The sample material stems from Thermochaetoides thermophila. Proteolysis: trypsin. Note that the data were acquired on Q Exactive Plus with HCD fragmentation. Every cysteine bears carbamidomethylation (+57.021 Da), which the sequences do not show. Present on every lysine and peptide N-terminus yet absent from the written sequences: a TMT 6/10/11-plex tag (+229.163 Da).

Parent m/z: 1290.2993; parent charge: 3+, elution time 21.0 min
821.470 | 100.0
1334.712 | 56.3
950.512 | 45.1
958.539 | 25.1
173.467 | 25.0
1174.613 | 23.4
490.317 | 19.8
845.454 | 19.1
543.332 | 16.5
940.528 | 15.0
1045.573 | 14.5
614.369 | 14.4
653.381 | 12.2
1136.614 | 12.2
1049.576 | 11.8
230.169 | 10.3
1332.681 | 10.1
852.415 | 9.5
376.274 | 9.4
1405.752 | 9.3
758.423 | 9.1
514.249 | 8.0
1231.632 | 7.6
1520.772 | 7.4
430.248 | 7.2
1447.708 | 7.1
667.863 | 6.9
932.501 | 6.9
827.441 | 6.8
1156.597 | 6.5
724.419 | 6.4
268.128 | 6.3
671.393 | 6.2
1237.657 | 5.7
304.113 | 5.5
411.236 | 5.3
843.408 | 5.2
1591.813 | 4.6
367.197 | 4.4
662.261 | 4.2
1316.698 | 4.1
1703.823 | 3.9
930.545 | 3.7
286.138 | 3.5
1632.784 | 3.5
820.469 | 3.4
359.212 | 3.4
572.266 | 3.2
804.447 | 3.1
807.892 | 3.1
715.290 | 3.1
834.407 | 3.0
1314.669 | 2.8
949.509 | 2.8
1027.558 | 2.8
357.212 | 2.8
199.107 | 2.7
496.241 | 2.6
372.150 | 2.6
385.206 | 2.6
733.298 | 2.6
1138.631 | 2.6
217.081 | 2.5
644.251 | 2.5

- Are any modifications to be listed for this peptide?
  Yep: deamidation on N13.

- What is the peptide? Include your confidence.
  EAIAGSSISEGTN[Deamidated]GQAVTSDTAADAPTSVEPAYNK
Estimated probability: 98%

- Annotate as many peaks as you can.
  y5 821.470
y10 1334.712
y6 950.512
b8 958.539
b10 1174.613
y2 490.317
b7 845.454
b3 543.332
b8-18 940.528
b9 1045.573
b4 614.369
y3 653.381
y8 1136.614
y7 1049.576
intact tag 230.169
b12 1332.681
y1 376.274
y11 1405.752
b6 758.423
internal-PTSVE 514.249
b11 1231.632
y12 1520.772
b2 430.248
b13 1447.708
y10^2+ 667.863
y6-18 932.501
b7-18 827.441
b10-18 1156.597
y4 724.419
internal-PTS-18 268.128
b5 671.393
y9 1237.657
internal-TSD 304.113
y5^2+ 411.236
y13 1591.813
y10-18 1316.698
b16 1703.823
a8 930.545
internal-PTS 286.138
b15 1632.784
b1 359.212
y5-17 804.447
b12-18 1314.669
b9-18 1027.558
internal-PT 199.107
internal-N[Deamidated]GQA 372.150
internal-PTSV 385.206
internal-SE 217.081

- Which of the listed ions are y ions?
  y1, y2, y3, y4, y5, y6, y7, y8, y9, y10, y11, y12 and y13.

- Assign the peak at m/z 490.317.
  Peak m/z 490.317 -> y2: the last 2 residues (NK), charge 1+.

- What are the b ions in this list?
  b1, b2, b3, b4, b5, b6, b7, b8, b9, b10, b11, b12, b13, b15 and b16.

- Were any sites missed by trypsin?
  None present.